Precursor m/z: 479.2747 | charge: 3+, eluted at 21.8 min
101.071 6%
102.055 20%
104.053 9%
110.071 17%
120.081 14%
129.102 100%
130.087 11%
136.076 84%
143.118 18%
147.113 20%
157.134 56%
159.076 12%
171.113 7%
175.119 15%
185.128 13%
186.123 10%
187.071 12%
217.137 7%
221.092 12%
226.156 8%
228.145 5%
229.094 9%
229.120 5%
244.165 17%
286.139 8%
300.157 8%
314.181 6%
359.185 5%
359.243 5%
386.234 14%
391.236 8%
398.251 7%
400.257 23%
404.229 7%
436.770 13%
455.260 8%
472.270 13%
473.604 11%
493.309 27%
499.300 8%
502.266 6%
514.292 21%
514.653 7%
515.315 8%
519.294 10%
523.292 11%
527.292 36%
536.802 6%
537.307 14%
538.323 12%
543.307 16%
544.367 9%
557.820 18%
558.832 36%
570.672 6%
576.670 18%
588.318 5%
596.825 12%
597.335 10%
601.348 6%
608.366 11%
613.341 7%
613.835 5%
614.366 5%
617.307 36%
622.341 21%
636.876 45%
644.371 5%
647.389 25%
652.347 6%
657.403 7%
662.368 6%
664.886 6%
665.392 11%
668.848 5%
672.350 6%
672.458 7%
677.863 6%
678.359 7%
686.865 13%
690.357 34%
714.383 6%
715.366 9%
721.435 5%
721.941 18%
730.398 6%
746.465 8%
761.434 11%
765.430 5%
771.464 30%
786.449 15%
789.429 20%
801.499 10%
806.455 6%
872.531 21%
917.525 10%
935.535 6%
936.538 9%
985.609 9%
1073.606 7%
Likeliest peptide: GRIAEYVKQFPK - 0.99
Modifications: none
Chemical formula: C67H106N18O17
Mass error: +2.7 ppm
Backbone bonds with an ion: 8 of 11
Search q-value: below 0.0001
Protein: Glutamate dehydrogenase (Amuc_2051, B2UP90)
Protein positions: 290-301
Observed mass: 1434.802 Da
Residues the ladder does not order: G1-A4
Fragment assignments: 101.071: imm. Q, 102.055: imm. E, 120.081: imm. F, 129.102: y(1)-18, 130.087: y(1)-17, 136.076: imm. Y, 147.113: y(1), 226.156: y(2)-18, 244.165: y(2), 391.236: y(3), 398.251: b(4), 404.229: internal KQF, 455.260: y(7)^2, 473.604: p-17^3, 499.300: a(5), 502.266: y(4)-17, 514.292: b(9)-18^2, 519.294: y(4), 523.292: b(9)^2, 527.292: b(5), 588.318: b(10)-17^2, 596.825: b(10)^2, 647.389: y(5), 672.350: b(6)-18, 690.357: b(6), 746.465: y(6), 761.434: a(7), 789.429: b(7), 917.525: b(8)
Probable second peptide in the scan: ALDAVLKKHGLLDHPGVK (4+), giving 185.128: b(2), 300.157: b(3), 400.257: y(4), 765.430: y(7), 935.535: y(9)

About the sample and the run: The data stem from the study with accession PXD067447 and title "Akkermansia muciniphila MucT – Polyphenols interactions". The sample was sourced from Akkermansia muciniphila ATCC BAA-835. The enzyme used for digestion was trypsin. Measured on Orbitrap Exploris 480 (HCD).